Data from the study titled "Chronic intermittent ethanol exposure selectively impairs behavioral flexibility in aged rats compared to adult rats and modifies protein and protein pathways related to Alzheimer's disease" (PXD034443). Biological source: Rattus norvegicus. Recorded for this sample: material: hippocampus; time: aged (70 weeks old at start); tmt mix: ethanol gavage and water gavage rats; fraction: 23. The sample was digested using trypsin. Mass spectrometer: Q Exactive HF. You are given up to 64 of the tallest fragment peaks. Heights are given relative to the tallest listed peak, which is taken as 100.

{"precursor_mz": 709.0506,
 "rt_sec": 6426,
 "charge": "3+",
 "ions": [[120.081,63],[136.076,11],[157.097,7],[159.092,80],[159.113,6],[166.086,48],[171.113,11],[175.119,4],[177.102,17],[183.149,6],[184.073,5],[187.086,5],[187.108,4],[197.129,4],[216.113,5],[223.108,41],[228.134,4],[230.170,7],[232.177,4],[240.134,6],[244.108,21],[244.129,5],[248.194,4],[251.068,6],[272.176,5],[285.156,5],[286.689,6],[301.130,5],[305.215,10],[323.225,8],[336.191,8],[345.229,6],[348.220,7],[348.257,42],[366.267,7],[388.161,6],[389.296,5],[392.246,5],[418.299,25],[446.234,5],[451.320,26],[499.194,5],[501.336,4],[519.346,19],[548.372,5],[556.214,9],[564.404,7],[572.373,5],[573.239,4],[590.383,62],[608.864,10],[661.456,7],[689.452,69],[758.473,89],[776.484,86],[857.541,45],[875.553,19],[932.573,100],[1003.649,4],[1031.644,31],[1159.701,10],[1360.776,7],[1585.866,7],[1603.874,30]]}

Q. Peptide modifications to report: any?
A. Yes, it carries a TMTpro tag on the N-terminus.

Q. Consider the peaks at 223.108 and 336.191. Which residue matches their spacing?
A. Subtraction gives 113.083, which matches the residue mass of leucine or isoleucine (L/I) (113.084).

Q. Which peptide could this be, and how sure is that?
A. (+304.21)-LTAVSVGVQGSGWGWLGF
Match confidence: very strong

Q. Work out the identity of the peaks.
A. 120.081 -> imm. F; 157.097 -> internal VG; 159.092 -> imm. W; 159.113 -> internal VS-CO; 166.086 -> y1; 171.113 -> internal AV; 187.108 -> internal VS; 216.113 -> internal GW-CO; 223.108 -> y2; 228.134 -> internal VQ; 244.108 -> internal GW; 244.129 -> internal SVG; 285.156 -> internal GVQ; 301.130 -> internal GWG; 305.215 -> cleaved tag; 336.191 -> y3; 388.161 -> internal GSGW; 418.299 -> b1; 501.336 -> b2-H2O; 519.346 -> b2; 572.373 -> b3-H2O; 590.383 -> b3; 661.456 -> a4; 689.452 -> b4; 758.473 -> b5-H2O; 776.484 -> b5; 857.541 -> b6-H2O; 875.553 -> b6; 932.573 -> b7; 1003.649 -> a8; 1031.644 -> b8; 1159.701 -> b9; 1360.776 -> b12; 1585.866 -> b14-H2O; 1603.874 -> b14